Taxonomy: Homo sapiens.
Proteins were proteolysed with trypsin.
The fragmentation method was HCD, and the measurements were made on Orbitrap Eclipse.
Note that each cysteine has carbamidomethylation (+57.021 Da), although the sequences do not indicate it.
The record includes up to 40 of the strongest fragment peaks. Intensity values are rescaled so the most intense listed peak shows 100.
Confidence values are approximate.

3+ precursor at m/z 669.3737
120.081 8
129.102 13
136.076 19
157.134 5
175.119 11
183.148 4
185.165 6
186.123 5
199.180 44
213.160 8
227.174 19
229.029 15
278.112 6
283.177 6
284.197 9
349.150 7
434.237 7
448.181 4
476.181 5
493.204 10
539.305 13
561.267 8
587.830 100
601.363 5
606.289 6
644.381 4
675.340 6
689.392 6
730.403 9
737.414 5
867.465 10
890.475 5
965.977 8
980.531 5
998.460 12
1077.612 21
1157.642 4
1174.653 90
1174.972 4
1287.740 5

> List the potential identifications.
LLGSYNALPPLHEALLER (99%)

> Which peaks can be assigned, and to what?
136.08  imm(Y)
175.12  y1
199.18  a2
227.17  b2
278.11  YN internal
284.20  b3
349.15  YNA internal
434.24  y7²⁺
539.31  y9²⁺
587.83  y10²⁺
601.36  y5
644.38  y11²⁺
730.40  y6
867.47  y7
890.48  y16²⁺
1077.61  y9
1157.64  y10-NH3
1174.65  y10
1287.74  y11

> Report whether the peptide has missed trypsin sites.
There are none.

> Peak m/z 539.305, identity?
You are looking at y9²⁺ at m/z 539.305, which corresponds to the last 9 residues (PLHEALLER), charge 2+.

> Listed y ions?
y1, y5, y6, y7, y9, y10, y11 and y16.

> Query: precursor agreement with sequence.
Calc. m/z 669.3738, error -0.2 ppm.